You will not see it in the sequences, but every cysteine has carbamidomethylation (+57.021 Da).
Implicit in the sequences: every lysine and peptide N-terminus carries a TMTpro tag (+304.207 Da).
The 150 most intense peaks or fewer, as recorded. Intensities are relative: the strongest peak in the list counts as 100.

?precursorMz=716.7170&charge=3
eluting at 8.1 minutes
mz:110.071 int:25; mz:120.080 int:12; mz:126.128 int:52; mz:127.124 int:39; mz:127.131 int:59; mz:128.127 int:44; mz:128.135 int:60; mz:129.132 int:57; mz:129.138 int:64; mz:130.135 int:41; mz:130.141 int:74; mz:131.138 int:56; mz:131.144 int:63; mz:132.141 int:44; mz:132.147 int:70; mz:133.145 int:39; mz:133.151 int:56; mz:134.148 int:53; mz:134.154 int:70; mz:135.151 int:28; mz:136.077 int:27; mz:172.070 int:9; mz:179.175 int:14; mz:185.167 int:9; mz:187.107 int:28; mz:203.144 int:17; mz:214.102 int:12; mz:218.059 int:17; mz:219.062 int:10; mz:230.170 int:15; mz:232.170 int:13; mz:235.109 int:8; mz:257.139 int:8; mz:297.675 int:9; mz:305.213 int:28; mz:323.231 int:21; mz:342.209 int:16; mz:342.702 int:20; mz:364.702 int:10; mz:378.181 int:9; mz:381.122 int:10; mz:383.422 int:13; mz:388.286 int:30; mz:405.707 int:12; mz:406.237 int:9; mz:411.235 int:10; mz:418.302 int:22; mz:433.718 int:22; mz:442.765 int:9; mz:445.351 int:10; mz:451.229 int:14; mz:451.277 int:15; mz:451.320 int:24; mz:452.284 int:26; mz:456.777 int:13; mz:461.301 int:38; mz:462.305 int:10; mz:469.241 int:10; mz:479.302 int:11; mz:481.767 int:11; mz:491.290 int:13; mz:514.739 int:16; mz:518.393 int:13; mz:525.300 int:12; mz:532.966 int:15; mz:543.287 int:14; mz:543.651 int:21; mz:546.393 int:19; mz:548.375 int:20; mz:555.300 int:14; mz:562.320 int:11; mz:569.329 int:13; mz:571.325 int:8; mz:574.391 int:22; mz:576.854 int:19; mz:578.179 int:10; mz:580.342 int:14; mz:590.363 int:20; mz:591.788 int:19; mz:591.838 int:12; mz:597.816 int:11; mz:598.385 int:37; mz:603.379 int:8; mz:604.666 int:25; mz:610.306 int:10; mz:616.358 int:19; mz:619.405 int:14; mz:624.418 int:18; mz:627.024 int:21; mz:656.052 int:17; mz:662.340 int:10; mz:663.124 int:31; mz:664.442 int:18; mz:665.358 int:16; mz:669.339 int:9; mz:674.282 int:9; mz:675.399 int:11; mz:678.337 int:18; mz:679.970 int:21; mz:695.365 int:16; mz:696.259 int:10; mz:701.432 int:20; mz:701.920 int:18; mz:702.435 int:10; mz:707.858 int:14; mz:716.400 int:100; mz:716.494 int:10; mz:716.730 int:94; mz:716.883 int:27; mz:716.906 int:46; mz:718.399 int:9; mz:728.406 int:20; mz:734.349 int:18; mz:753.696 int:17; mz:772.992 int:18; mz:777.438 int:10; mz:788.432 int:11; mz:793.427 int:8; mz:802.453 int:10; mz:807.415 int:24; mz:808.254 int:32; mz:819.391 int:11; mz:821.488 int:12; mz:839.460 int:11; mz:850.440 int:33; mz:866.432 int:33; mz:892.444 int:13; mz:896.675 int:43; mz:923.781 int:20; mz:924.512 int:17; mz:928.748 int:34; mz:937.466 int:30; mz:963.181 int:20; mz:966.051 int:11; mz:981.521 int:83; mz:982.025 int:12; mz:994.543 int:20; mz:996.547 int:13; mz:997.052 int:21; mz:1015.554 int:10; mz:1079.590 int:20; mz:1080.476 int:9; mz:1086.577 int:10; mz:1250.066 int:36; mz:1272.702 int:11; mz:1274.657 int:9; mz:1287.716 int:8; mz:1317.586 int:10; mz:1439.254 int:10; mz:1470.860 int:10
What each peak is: 120.080 imm. F, 126.128 reporter, 127.124 reporter, 127.131 reporter, 128.127 reporter, 128.135 reporter, 129.132 reporter, 129.138 reporter, 130.135 reporter, 130.141 reporter, 131.138 reporter, 131.144 reporter, 132.141 reporter, 132.147 reporter, 133.145 reporter, 133.151 reporter, 134.148 reporter, 134.154 reporter, 135.151 reporter, 136.077 imm. Y, 187.107 y2, 305.213 tag ion, 452.284 b1, 580.342 b2, 619.405 y3, 678.337 b3-NH3, 695.365 b3, 866.432 b5, 937.466 b6, 981.521 b12^2, 982.025 b12^2+i, 1080.476 b7-NH3, 1317.586 b9
Peptide matches:
- FQDNGACGYVLKPA: 0.99
PTMs: only the fixed ones; Chemical formula: C84[13C]14H152N20[15N]4O27S; Error: -1.8 ppm; Share of listed intensity explained: 39%; From protein: 1-phosphatidylinositol 4,5-bisphosphate phosphodiesterase delta-1 (PLCD1, P51178); Location: 593-606; Species: Homo sapiens; Stretches of unproven order: N4-G5, C7-Y9, V10-L11, P13-A14

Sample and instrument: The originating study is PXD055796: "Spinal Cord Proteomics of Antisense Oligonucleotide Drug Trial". Sample: Homo sapiens. Experimental condition: run type: fraction series; material: spinal cord tissue; extract: high-pH reversed-phase peptide fraction; fraction: 05. The proteins underwent trypsin digestion. MS/MS on Orbitrap Astral, fragmentation by HCD.